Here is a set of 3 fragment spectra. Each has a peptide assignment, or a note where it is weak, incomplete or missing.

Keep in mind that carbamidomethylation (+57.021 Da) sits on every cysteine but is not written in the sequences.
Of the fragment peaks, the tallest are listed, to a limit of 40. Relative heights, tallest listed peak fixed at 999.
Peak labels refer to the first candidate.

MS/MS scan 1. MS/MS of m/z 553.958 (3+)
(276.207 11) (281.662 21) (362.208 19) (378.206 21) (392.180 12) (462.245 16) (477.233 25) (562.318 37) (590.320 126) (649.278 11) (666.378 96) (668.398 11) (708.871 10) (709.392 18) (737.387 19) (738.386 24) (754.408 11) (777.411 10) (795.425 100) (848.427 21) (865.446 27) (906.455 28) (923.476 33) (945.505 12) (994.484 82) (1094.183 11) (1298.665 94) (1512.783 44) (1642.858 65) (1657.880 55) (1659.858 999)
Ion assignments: y5 (666.378) | y6 (795.425) | y7 (923.476) | y7++ (462.245) | y10 (1298.665) | y11 (1512.783) | b2 (362.208) | b3 (477.233) | b4 (590.320) | b5 (737.387) | b6 (865.446) | b7 (994.484) | y6-H2O (777.411) | y7-NH3 (906.455) | b6-NH3 (848.427) | a5 (709.392) | precursor (1659.858) | internal IYD (392.180)
ID: FK[hydroxyisobutyryl]DIFQEIYDKK
Posterior probability: 0.55
Measured neutral mass: 1658.852 Da

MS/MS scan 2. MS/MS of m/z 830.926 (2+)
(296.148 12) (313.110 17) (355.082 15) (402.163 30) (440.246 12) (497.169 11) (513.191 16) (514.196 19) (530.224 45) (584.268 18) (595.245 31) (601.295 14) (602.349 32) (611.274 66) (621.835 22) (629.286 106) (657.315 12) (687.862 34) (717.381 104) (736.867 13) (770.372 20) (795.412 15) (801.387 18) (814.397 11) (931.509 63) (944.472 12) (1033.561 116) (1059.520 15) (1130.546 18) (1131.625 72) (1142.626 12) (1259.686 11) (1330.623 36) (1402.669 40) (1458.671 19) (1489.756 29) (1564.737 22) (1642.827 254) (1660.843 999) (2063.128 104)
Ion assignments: y6 (602.349) | y7 (717.381) | y8 (931.509) | y10 (1131.625) | y11 (1259.686) | y12++ (687.862) | y14++ (795.412) | b4 (402.163) | b5 (530.224) | b6 (629.286) | b8 (944.472) | b10 (1130.546) | b11++ (601.295) | b12 (1330.623) | y11-NH3++ (621.835) | b5-NH3 (513.191) | b6-H2O (611.274) | precursor (1660.843)
ID: ATNDQVTK[hydroxyisobutyryl]DAAEAIK
Posterior probability: 0.90
Calculated monoisotopic mass: 1659.8315 Da; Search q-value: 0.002; Organism: Mus musculus; Measured neutral mass: 1659.837 Da; Cleavage: one end was not made by the enzyme

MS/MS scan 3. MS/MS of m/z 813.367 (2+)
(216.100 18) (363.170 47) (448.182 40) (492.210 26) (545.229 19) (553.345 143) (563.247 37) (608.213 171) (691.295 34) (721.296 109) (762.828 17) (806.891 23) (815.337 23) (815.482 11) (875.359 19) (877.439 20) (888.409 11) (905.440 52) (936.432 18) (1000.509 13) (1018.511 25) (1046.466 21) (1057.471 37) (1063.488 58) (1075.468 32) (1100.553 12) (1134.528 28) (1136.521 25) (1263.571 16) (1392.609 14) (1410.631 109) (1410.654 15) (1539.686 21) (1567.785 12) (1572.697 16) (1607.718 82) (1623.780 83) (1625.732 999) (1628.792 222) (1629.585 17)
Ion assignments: y3 (448.182) | y4 (608.213) | y5 (721.296) | y7 (1063.488) | y8 (1134.528) | y9 (1263.571) | y10 (1410.631) | b2 (216.100) | b3 (363.170) | b4 (492.210) | b5 (563.247) | b6 (691.295) | b7 (905.440) | b8 (1018.511) | y7-NH3 (1046.466) | y10-H2O (1392.609) | b5-H2O (545.229) | b7-NH3 (888.409) | b8-H2O (1000.509) | a7 (877.439) | precursor (1625.732)
ID: SQFEAQK[hydroxyisobutyryl]ICYEH
Posterior probability: 0.90
Calculated monoisotopic mass: 1624.7192 Da; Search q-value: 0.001; Organism: Mus musculus; Measured neutral mass: 1624.719 Da; Cleavage: one end was not made by the enzyme

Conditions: Organism(s): Mus musculus. Proteins were cut into peptides with trypsin. The measurements were made on timsTOF Pro. Fragments with a clear isotope pattern were recalculated as singly charged ions.